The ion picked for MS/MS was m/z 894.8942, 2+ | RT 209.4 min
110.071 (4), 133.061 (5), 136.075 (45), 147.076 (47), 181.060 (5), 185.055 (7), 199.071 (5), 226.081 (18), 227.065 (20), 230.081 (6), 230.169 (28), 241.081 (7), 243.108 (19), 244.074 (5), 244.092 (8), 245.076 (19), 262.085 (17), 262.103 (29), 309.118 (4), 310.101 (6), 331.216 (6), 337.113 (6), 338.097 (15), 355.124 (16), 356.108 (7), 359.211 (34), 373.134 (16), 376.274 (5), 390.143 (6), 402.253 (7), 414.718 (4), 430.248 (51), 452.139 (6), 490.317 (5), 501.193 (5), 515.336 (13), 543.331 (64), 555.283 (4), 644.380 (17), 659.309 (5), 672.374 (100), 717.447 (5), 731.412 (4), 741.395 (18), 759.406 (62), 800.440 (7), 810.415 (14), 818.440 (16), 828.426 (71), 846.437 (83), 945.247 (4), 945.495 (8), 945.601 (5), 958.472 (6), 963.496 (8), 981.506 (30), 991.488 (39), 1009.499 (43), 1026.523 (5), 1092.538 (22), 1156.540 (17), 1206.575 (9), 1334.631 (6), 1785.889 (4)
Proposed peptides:
* [+229.1629]-EALESSYM[+15.9949]NQEDQ [very high, 99%]
Modified residues: a TMT 6/10/11-plex tag on the N-terminus and oxidation on M8
Calculated mass: 1787.7723 Da
Cleavages seen: 10 of 12
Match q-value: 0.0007
Source protein: Intraflagellar transport protein 22 (FAP9, A8HME3)
Location: 180-192
Stretches of unproven order: N9-E11
Peak assignments: 672.37 (b4), 846.44 (b6), 828.43 (b6-H2O), 543.33 (b3), 759.41 (b5), 430.25 (b2), 147.08 (y1), 136.08 (Y immonium), 1009.50 (b7), 991.49 (b7-H2O), 359.21 (b1), 981.51 (a7), 262.10 (y2), 230.17 (intact tag), 1092.54 (b8-CH4SO), 243.11 (internal NQ), 245.08 (y2-NH3), 741.40 (b5-H2O), 1156.54 (b8), 644.38 (a4), 262.09 (internal M[+15.9949]N), 818.44 (a6), 373.13 (y3-H2O), 515.34 (a3), 1206.58 (b9-CH4SO), 244.09 (y2-H2O), 402.25 (a2), 331.22 (a1), 1334.63 (b10-CH4SO), 390.14 (internal M[+15.9949]NQ), 501.19 (y4-H2O), 731.41 (a5)

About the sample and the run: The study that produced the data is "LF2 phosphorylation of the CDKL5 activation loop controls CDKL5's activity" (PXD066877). Source organism: Chlamydomonas reinhardtii. Recorded for this sample: method: TMT 6-plex, Q Exactive Plus. Enzyme used for proteolysis: trypsin. Fragmentation technique: HCD.